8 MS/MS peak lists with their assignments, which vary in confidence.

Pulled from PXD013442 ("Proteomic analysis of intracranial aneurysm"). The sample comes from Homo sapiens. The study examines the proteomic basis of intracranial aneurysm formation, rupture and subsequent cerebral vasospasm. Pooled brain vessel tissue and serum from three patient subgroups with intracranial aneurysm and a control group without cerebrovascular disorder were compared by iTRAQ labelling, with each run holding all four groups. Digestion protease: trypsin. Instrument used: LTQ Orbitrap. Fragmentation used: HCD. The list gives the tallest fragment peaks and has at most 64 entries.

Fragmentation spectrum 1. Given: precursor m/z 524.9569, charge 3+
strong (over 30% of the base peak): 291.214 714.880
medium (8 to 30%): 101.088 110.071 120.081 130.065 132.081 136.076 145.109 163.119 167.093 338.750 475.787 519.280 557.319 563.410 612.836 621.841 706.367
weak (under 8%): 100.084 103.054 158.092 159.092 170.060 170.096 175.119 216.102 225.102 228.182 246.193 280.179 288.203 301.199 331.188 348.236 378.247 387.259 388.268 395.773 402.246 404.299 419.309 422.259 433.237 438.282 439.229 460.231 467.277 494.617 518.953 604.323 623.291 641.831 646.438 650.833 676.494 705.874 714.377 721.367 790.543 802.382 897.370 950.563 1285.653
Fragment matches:
- y1, 291.214
- y2, 563.410
- y3, 676.494
- y3^2, 338.750
- y4, 790.543
- y4^2, 395.773
- y5, 950.563
- y5^2, 475.787
- y6^2, 557.319
- y7^2, 621.841
- b1, 331.188
- b2, 460.231
- b3, 623.291
- b5, 897.370
- b7^2, 641.831
- y4-NH3^2, 387.259
- y5-NH3^2, 467.277
- y7-H2O^2, 612.836
- p-H2O^3, 518.953
- p-NH3^3, 519.280
- imm Y, 136.076
- imm W, 159.092
- intact tag, 145.109
Likeliest peptide: (itraq4)-WEYC(cam)NLK(itraq4)K(itraq4)
Confidence: high, 99%
Backbone bonds with an ion: 7 of 7

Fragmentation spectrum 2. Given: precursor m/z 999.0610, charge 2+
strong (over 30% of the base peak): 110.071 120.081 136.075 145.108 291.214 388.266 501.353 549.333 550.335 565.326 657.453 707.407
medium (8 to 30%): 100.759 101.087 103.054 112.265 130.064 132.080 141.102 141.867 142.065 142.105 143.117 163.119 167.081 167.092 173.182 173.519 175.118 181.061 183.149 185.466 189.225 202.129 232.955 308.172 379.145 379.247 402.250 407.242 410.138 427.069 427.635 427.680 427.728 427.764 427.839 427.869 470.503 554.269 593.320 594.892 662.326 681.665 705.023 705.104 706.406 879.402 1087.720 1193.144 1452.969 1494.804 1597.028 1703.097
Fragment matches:
- y1, 291.214
- y3, 501.353
- y4, 657.453
- b1, 308.172
- b2, 407.242
- b3, 593.320
- b4, 706.406
- a2, 379.247
- a3, 565.326
- imm Y, 136.075
- intact tag, 145.108
Likeliest peptide: (itraq4)-YVWLVYEQDRPLK(itraq4)
Confidence: high, 98%
Backbone bonds with an ion: 7 of 12

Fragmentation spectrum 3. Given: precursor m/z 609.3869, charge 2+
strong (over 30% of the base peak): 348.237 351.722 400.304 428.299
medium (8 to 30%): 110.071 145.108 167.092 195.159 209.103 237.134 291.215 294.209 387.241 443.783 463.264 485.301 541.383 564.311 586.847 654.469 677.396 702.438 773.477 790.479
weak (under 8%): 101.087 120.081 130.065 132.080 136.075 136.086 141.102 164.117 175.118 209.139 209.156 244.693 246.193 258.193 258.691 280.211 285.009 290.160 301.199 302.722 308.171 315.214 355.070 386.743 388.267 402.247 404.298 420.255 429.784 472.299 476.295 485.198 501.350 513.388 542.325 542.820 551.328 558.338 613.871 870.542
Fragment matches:
- y1, 291.215
- y2, 348.237
- y3, 463.264
- y4, 564.311
- y5, 677.396
- y6, 790.479
- b1, 258.193
- b2, 315.214
- b3, 428.299
- b4, 541.383
- b5, 654.469
- b7, 870.542
- a3, 400.304
- a4, 513.388
- intact tag, 145.108
Likeliest peptide: (itraq4)-IGILITDGK(itraq4)
Confidence: fairly high, 95%
Backbone bonds with an ion: 8 of 8

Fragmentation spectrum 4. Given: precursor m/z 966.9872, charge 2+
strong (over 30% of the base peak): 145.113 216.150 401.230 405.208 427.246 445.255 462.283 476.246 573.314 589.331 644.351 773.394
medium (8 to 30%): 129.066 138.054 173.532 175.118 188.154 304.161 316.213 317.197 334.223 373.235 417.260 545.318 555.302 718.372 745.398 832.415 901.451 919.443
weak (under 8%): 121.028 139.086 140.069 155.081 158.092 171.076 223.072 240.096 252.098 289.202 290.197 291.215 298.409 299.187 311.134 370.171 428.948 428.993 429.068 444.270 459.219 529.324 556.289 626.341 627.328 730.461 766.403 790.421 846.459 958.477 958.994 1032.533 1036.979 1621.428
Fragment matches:
- y1, 175.118
- y2, 304.161
- y3, 405.208
- y4, 476.246
- y5, 589.331
- y6, 718.372
- y7, 832.415
- y8, 919.443
- y9, 1032.533
- b1, 216.150
- b2, 317.197
- b3, 445.255
- b4, 573.314
- b5, 644.351
- b6, 773.394
- b7, 901.451
- y1-NH3, 158.092
- y4-NH3, 459.219
- b2-H2O, 299.187
- b3-H2O, 427.246
- b4-H2O, 555.302
- b4-NH3, 556.289
- b5-H2O, 626.341
- b5-NH3, 627.328
- a1, 188.154
- a2, 289.202
- a3, 417.260
- a4, 545.318
- a6, 745.398
- p-NH3^2, 958.477
Likeliest peptide: (itraq4)-ATQQAEQLSNELATER
Confidence: high, 99%
Backbone bonds with an ion: 15 of 15

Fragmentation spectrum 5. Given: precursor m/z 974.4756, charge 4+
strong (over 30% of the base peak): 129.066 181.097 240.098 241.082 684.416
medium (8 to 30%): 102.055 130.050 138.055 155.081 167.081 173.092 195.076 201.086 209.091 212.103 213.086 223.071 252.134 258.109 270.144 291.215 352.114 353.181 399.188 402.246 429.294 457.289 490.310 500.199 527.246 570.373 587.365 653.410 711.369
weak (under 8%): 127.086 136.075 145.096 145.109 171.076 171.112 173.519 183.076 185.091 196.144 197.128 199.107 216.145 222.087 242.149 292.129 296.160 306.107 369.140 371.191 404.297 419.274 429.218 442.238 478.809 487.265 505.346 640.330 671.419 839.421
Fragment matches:
- y1, 291.215
- y2, 419.274
- y3, 490.310
- y4, 587.365
- y5, 684.416
- y6^2, 478.809
- b4, 500.199
- y2-NH3, 402.246
- int(PTA-H2O), 252.134
- int(PTA), 270.144
- int(EQL-H2O), 353.181
- int(EQL), 371.191
- int(EPTA), 399.188
- int(PTAEQ), 527.246
- int(PTAEQL), 640.330
- imm E, 102.055
- imm Y, 136.075
- intact tag, 145.109
Likeliest peptide: (ac)-AEQEPTAEQLAQIAAENEEDEHSVNYK(itraq4)PPAQK(itraq4)
Confidence: low, 60%
Other contenders: none of these, low, 40%

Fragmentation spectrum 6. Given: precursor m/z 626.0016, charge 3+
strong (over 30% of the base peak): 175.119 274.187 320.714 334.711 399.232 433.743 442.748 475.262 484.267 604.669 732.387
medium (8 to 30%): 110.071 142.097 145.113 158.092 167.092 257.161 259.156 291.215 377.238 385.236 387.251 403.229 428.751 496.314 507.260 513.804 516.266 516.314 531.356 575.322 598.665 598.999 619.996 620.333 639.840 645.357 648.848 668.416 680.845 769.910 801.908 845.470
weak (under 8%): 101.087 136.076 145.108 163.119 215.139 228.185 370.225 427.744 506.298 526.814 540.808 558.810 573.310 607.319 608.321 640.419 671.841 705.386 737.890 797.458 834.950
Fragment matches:
- y1, 175.119
- y2, 274.187
- y3, 403.229
- y4, 516.314
- y5, 645.357
- y6, 732.387
- y7, 845.470
- b1, 259.156
- b2, 531.356
- b3, 668.416
- b3^2, 334.711
- b4, 797.458
- b4^2, 399.232
- b5^2, 442.748
- b6^2, 516.266
- b9^2, 680.845
- b11^2, 801.908
- y1-NH3, 158.092
- y2-NH3, 257.161
- b5-H2O^2, 433.743
- b6-H2O^2, 507.260
- b8-H2O^2, 607.319
- b9-H2O^2, 671.841
- a3, 640.419
- p-CH4SO^3, 604.669
- p-H2O^3, 619.996
- p-NH3^3, 620.333
- imm H, 110.071
Likeliest peptide: (itraq4)-NK(itraq4)HESM(ox)ISELEVR
Confidence: high, 99%
Backbone bonds with an ion: 12 of 12

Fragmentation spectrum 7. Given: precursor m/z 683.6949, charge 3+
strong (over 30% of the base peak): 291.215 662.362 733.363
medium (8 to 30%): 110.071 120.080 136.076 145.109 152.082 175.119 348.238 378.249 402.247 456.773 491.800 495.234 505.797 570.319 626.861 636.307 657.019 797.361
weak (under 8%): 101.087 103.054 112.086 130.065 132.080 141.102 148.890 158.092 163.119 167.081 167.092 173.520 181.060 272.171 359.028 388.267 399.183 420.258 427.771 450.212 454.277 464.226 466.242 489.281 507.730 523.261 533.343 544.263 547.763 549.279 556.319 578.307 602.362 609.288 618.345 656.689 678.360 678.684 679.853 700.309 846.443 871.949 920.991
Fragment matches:
- y1, 175.119
- y3, 466.242
- y5, 700.309
- y6, 797.361
- y6^2, 399.183
- b8^2, 505.797
- b9^2, 570.319
- b10^2, 626.861
- y1-NH3, 158.092
- y4-CH4SO, 549.279
- y5-CH4SO, 636.307
- y6-CH4SO, 733.363
- y7-CH4SO, 846.443
- b10-NH3^2, 618.345
- p-CH4SO^3, 662.362
- int(LSRP), 454.277
- imm R-NH3, 112.086
- imm Y, 136.076
- intact tag, 145.109
Likeliest peptide: (itraq4)-VLSRPNAQELPSM(ox)YQR
Confidence: fairly high, 90%
Backbone bonds with an ion: 6 of 15

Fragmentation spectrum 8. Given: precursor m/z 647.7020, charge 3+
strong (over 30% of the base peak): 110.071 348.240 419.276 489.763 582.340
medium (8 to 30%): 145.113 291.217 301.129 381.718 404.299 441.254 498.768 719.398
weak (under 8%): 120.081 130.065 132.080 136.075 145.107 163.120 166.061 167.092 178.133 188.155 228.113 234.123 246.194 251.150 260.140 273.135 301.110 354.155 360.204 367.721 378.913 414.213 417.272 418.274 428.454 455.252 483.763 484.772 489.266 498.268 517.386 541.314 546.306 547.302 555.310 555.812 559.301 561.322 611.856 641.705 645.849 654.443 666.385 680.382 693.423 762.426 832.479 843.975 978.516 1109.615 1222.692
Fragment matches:
- y1, 291.217
- y2, 348.240
- y3, 419.276
- y4, 582.340
- y5, 719.398
- y5^2, 360.204
- y6, 832.479
- y12^3, 561.322
- b1, 260.140
- b4, 762.426
- b4^2, 381.718
- b5^2, 455.252
- b6^2, 498.768
- b7, 1109.615
- b7^2, 555.310
- b8, 1222.692
- b8^2, 611.856
- b9^2, 680.382
- y10-H2O^2, 645.849
- b6-H2O, 978.516
- b6-H2O^2, 489.763
- b7-H2O^2, 546.306
- p-H2O^3, 641.705
- int(IH), 251.150
- int(HY-CO), 273.135
- int(HY), 301.129
- int(IHY), 414.213
- imm H, 110.071
- imm F, 120.081
- imm Y, 136.075
- b7^2+i, 555.812
Likeliest peptide: (itraq4)-DK(itraq4)TEFSIIHYAGK(itraq4)
Confidence: high, 99%
Backbone bonds with an ion: 10 of 12